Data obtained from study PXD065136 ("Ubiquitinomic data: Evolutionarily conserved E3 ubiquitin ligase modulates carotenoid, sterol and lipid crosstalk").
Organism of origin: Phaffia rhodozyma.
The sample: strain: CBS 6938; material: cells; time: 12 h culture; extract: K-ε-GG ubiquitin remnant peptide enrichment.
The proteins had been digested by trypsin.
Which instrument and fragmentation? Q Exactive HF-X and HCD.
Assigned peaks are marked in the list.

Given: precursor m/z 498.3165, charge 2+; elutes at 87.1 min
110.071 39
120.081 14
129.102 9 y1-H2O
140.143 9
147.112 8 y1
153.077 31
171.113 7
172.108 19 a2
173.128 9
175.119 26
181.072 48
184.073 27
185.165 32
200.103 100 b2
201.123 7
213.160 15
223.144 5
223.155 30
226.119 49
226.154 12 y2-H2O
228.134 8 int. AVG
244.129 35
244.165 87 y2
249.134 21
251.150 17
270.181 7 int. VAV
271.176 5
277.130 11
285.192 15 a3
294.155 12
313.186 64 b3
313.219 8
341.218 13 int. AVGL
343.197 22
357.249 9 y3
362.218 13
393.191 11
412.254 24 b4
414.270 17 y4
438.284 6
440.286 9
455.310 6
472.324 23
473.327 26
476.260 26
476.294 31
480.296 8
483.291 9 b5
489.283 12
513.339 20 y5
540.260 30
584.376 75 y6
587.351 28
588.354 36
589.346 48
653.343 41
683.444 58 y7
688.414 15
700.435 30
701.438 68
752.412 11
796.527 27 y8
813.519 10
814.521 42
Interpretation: (carb)-GVLVAVGLPK
Confidence: 85%
Alternative assignments: none
Mods: carbamylation on the N-terminus; Theoretical neutral mass: 994.6175 Da; Backbone bonds with an ion: 8 of 9; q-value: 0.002; Residues the ladder does not order: G1-V2